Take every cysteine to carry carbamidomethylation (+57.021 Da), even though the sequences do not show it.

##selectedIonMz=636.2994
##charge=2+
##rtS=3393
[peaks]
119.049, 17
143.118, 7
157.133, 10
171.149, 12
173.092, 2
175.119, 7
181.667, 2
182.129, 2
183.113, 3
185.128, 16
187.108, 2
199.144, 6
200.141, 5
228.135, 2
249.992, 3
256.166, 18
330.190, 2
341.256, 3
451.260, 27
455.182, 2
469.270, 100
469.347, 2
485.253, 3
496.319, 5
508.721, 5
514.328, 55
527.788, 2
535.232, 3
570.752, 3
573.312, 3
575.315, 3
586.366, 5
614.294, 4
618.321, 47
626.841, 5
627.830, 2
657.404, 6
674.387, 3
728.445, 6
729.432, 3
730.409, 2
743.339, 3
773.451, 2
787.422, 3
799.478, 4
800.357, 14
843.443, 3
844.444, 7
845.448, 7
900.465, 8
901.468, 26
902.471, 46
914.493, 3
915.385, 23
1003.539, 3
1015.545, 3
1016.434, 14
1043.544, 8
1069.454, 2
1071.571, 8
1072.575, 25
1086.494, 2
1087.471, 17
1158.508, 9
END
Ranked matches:
* IAATN[+0.9840]GEEFYR 0.99
Precursor mass error: +1.0 ppm; Matched intensity: 23%; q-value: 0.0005; Observed mass: 1270.584 Da
Peak assignments: 157.133 [a(2)], 175.119 [y(1)], 185.128 [b(2)], 256.166 [b(3)], 485.253 [y(3)], 508.721 [y(8)²⁺], 535.232 [y(9)-H2O²⁺], 570.752 [y(10)-H2O²⁺], 614.294 [y(4)], 743.339 [y(5)], 800.357 [y(6)], 915.385 [y(7)], 1016.434 [y(8)], 1069.454 [y(9)-H2O], 1087.471 [y(9)], 1158.508 [y(10)]

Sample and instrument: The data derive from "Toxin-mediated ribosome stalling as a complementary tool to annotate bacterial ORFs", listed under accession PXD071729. Sample: Mycobacterium tuberculosis H37Rv. Digestion protease: trypsin. Which instrument? Orbitrap Eclipse.